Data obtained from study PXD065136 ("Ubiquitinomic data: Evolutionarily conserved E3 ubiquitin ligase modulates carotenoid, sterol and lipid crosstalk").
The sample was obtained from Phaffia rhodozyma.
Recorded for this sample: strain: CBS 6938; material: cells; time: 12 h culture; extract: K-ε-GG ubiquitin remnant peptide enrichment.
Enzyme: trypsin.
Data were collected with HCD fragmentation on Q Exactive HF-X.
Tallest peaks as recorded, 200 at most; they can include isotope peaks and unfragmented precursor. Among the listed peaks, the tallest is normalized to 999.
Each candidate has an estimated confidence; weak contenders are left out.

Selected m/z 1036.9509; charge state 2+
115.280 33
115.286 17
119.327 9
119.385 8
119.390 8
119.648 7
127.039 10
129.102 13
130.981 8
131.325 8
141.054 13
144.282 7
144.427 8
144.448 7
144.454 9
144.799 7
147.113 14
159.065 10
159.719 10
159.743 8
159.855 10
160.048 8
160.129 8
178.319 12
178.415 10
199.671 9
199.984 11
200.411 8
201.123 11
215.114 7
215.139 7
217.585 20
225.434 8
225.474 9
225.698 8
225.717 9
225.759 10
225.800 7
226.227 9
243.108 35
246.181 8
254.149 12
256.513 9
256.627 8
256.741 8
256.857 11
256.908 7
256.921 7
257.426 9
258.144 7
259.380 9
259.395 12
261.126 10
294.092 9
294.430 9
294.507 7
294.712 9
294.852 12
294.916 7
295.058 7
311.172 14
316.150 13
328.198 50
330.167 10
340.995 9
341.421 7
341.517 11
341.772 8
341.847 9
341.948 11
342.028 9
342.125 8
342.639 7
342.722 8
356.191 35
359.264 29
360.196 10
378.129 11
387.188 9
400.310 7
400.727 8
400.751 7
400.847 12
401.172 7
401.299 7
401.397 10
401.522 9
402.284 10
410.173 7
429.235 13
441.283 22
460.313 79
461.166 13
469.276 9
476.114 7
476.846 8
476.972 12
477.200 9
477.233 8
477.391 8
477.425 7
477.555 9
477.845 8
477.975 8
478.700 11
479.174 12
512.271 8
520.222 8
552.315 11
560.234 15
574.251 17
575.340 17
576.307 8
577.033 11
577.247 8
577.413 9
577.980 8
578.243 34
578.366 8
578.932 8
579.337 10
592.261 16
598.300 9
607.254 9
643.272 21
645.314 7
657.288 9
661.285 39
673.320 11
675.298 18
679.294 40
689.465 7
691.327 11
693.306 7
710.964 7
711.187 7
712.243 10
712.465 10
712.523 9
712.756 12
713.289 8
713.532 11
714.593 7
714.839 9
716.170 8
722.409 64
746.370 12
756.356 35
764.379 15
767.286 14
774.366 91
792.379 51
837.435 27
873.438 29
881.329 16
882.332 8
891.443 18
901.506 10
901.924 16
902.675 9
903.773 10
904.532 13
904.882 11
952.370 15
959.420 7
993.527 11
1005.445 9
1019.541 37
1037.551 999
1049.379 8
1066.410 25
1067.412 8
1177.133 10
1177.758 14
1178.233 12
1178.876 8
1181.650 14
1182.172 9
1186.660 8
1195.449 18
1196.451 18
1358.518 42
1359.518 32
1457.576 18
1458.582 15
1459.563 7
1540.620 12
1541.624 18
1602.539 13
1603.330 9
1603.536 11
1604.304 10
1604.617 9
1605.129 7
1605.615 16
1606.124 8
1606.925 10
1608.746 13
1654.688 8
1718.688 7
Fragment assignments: 328.198 is a5+, 1358.518 is y11+, 243.108 is b4+, 356.191 is b5+, 1359.518 is y11+ 13C, 1066.410 is y9+, 441.283 is a6+, 1196.451 is y10+ 13C, 1457.576 is y12+, 1195.449 is y10+, 1541.624 is y13-CH4SO+ 13C, 1605.615 is y13+ 13C, 881.329 is y7+, 1458.582 is y12+ 13C, 952.370 is y8+, 147.113 is y1+, 767.286 is y6+, 129.102 is y1-H2O+, 1540.620 is y13-CH4SO+, 552.315 is b7-CH4SO+, 387.188 is y3-H2O+, 469.276 is b6+, 607.254 is y5+, 598.300 is b7-H2O+, 1604.617 is y13+, 520.222 is y4+, 882.332 is y7+ 13C, 1067.412 is y9+ 13C, 1049.379 is y9-NH3+, 258.144 is y2-H2O+, 215.114 is a4+
Peptide: GGAGILM(+15.99)VYENANC(+57.02)SDEEK
P(correct): 0.90
Also possible: nothing close
Chemical formula: C84H133N23O34S2; Monoisotopic mass: 2071.8827 Da; Matched intensity: 15%; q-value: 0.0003; Measured neutral mass: 2071.887 Da; Residues the ladder does not order: G1-G4, D16-E18